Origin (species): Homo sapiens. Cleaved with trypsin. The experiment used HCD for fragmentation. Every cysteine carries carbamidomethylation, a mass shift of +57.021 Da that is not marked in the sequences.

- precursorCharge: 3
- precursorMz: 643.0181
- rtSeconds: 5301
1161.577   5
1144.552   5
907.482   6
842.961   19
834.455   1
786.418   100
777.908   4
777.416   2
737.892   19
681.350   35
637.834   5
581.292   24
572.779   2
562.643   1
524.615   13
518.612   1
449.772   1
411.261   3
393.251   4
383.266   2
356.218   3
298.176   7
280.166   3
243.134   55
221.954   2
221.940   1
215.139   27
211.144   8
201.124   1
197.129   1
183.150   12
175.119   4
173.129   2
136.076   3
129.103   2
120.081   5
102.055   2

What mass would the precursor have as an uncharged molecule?
It comes to 1926.032 Da, via (m/z − 1.00728) × 3.

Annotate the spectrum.
175.119 (y(1)) | 1161.577 (y(10)) | 581.292 (y(10)²⁺) | 637.834 (y(11)²⁺) | 681.350 (y(12)²⁺) | 737.892 (y(13)²⁺) | 786.418 (y(14)²⁺) | 524.615 (y(14)³⁺) | 842.961 (y(15)²⁺) | 907.482 (y(16)²⁺) | 243.134 (b(2)) | 356.218 (b(3)) | 1144.552 (y(10)-NH3) | 572.779 (y(10)-NH3²⁺) | 777.416 (y(14)-H2O²⁺) | 777.908 (y(14)-NH3²⁺) | 834.455 (y(15)-NH3²⁺) | 215.139 (a(2)) | 173.129 (int LS-CO) | 183.150 (int LP-CO) | 201.124 (int LS) | 211.144 (int LP) | 280.166 (int PLS-H2O) | 298.176 (int PLS) | 411.261 (int LPLS) | 102.055 (imm. E) | 120.081 (imm. F)

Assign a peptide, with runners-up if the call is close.
* IELPLSLPAFGSEQNRR, probability 99%